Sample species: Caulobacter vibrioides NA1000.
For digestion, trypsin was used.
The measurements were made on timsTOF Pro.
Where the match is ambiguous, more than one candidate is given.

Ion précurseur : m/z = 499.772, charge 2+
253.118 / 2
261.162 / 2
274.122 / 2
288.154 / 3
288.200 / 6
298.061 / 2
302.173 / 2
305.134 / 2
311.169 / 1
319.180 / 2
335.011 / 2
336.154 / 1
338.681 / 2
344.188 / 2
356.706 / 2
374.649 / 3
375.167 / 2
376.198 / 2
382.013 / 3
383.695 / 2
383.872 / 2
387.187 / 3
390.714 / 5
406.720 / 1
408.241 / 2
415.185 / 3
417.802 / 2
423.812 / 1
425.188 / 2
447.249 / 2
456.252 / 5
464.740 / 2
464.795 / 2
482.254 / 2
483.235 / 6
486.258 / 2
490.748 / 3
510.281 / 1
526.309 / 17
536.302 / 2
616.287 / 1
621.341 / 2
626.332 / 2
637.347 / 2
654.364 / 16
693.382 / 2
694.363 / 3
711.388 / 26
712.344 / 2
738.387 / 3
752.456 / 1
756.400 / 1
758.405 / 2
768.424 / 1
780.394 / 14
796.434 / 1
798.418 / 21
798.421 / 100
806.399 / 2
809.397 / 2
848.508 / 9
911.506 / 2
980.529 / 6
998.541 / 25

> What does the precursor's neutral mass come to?
It comes to 997.529 Da, via (m/z − 1.00728) × 2.

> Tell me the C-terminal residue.
Arginine, symbol R.

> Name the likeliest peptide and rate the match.
1. SLSGQTHLR, probability 99%

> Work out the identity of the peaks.
b3	288.154
y2	288.200
y7-H2O++	390.714
y3-NH3	408.241
y8-H2O++	447.249
y8++	456.252
y4	526.309
y5-NH3	637.347
y5	654.364
y6-H2O	693.382
y6-NH3	694.363
y6	711.388
y7	798.421
y8	911.506
p	998.541

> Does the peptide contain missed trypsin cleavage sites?
No missed sites.

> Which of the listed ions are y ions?
y2, y4, y5, y6, y7 and y8.

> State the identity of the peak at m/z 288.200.
Identity of m/z 288.200: y2 - the last 2 residues (LR), charge 1+.

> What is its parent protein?
DNA recombination-mediator protein A, SMF family (dprA, A0A0H3C9B5), residues 285 to 293.